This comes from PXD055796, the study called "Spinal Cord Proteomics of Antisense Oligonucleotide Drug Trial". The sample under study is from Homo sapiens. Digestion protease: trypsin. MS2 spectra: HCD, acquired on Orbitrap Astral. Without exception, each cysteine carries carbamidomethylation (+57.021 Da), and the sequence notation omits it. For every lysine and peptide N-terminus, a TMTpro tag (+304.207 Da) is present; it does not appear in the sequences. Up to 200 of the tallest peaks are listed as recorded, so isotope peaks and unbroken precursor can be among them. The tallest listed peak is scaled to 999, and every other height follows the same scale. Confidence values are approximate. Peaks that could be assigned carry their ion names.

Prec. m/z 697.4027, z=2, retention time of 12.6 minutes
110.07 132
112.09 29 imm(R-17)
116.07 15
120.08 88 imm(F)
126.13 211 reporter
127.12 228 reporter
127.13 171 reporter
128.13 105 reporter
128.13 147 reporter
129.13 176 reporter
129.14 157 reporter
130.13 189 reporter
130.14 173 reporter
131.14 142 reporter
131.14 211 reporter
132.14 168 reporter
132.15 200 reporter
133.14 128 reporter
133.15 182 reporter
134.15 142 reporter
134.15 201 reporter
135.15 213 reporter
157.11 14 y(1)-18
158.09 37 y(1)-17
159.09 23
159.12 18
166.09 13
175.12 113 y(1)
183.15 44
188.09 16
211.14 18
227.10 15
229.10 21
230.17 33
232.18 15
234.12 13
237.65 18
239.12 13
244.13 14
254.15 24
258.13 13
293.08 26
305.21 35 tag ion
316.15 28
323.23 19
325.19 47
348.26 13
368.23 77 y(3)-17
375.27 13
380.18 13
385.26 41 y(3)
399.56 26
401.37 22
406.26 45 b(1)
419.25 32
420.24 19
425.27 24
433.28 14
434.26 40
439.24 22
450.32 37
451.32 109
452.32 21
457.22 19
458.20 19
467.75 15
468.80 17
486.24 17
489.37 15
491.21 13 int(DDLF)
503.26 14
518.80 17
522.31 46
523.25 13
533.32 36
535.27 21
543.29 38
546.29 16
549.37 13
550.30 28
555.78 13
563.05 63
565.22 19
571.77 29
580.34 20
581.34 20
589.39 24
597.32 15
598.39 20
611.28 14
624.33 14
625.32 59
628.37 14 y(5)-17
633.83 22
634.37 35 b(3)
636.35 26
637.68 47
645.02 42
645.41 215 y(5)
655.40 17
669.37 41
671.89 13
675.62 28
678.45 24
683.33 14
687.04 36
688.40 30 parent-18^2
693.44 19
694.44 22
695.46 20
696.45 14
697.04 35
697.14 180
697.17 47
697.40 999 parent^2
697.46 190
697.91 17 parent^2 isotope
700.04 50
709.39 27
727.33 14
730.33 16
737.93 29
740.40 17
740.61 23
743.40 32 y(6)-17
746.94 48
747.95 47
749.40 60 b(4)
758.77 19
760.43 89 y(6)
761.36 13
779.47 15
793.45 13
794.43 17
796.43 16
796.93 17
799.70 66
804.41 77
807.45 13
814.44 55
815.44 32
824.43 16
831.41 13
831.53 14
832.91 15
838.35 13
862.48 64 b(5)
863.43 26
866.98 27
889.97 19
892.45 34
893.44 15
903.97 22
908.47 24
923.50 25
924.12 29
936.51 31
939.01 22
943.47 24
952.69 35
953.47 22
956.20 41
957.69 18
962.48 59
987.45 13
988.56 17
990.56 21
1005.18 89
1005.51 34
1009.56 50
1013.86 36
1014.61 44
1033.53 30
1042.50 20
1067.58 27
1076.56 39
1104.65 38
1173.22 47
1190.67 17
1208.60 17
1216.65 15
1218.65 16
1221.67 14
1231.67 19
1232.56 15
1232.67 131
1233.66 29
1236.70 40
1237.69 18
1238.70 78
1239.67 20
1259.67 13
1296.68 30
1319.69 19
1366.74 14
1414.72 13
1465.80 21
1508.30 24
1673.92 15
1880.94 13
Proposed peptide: TLDDLFPLR
Confidence: 99%
Could also be: n/a
Calculated mass: 1392.7938 Da
Share of listed intensity explained: 52%
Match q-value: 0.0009
Species: Homo sapiens
Precursor neutral mass: 1392.791 Da
Order taken from the database: L2-D3, P7-L8